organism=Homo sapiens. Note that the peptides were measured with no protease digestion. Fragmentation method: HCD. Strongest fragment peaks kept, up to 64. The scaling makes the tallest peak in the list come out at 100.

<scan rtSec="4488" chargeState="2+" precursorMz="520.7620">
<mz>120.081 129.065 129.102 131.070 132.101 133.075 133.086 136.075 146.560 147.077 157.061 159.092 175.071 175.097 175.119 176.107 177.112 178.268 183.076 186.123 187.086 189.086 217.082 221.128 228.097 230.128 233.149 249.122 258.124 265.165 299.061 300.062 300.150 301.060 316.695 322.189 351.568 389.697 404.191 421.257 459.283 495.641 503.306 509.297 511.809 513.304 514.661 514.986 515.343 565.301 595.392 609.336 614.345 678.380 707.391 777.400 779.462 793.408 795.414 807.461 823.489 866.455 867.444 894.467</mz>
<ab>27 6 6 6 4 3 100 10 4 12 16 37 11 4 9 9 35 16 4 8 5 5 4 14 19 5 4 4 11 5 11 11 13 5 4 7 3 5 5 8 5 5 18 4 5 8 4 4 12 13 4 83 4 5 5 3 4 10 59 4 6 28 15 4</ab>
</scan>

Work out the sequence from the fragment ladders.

Precursor m/z = 520.7620, charge = 2+, neutral mass = 1039.509 Da.

The y series goes from the C-terminus, and its starting value is water plus a proton (19.018):
y1 175.119: +156.101 = R
y2 322.189: +147.070 = F
y3 421.257: +99.068 = V
y5 609.336: +188.079 = a gap, perhaps G + M, or S + T
y6 795.414: +186.078 = W
y7 866.455: +71.041 = A
From the final y ion to the full peptide (MH+): 174.06 = a gap, perhaps A + C, or S + S

Partial sequence: [174.06 Da]AW[188.079 Da]VFR.

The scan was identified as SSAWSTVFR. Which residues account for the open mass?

174.06 Da is SS, whose residues add up to 174.064.
188.079 Da is ST, whose residues add up to 188.080.
Whole peptide: calculated 1039.509 Da, measured 1039.509.

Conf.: confident
Peak assignments: 120.081 = imm. F, 147.077 = a2, 157.061 = b2-H2O, 159.092 = imm. W, 175.071 = b2, 175.119 = y1, 189.086 = int(ST), 228.097 = b3-H2O, 230.128 = int(AW-CO), 258.124 = int(AW), 322.189 = y2, 389.697 = y6-NH3 2+, 421.257 = y3, 609.336 = y5, 777.400 = y6-H2O, 795.414 = y6, 866.455 = y7